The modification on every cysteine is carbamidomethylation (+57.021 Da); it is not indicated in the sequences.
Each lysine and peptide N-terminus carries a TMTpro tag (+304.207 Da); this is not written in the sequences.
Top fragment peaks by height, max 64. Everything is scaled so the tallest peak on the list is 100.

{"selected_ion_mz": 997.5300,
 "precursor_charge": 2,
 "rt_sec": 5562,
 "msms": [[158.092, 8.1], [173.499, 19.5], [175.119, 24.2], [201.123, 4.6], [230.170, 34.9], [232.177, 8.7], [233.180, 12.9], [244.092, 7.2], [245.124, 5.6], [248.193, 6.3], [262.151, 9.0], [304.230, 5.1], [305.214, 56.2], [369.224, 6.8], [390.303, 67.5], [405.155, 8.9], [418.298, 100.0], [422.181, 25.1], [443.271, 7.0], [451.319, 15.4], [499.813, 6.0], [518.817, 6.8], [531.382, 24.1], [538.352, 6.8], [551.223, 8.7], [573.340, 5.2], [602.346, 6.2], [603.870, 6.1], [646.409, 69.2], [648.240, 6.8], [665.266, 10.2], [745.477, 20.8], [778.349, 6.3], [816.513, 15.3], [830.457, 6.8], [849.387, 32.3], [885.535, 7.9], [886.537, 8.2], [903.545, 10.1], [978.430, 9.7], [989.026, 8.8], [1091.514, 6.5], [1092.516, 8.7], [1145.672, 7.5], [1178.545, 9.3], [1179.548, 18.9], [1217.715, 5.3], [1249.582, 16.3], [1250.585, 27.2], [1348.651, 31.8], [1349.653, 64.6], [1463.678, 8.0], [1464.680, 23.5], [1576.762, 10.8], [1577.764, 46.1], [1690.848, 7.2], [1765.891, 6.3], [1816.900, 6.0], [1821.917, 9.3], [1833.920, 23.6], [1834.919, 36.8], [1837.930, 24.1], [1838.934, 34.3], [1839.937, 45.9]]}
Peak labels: y1 at 175.12, y2 at 262.15, y3 at 422.18, y4 at 551.22, y5 at 665.27, y6 at 778.35, y7 at 849.39, y8 at 978.43, y9 at 1091.51, y10 at 1178.55, y11 at 1249.58, y12 at 1348.65, y13 at 1463.68, y14 at 1576.76, b1 at 418.30, b2 at 531.38, b3 at 646.41, b4 at 745.48, b5 at 816.51, b6 at 903.55, b8 at 1145.67, y1-NH3 at 158.09, y2-NH3 at 245.12, y3-NH3 at 405.16, y5-NH3 at 648.24, b6-H2O at 885.54, a1 at 390.30, parent-NH3²⁺ at 989.03, int(SL) at 201.12, int(NE) at 244.09, intact tag at 305.21, b6-H2O 13C at 886.54, y9 13C at 1092.52
Proposed sequence: ILDVASLEALNECSR
Match confidence: 99%
Not ruled out: none
Modified residues: only the fixed ones
Calculated monoisotopic mass: 1993.0475 Da
Mass error: -1.0 ppm
Bonds covered: 14 of 14
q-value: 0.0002

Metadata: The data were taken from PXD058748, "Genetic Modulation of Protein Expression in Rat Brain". The sample is from Rattus norvegicus. Conditions of this sample: material: whole brain. Proteins were digested with trypsin. The fragmentation method was HCD, and the measurements were made on Orbitrap Fusion.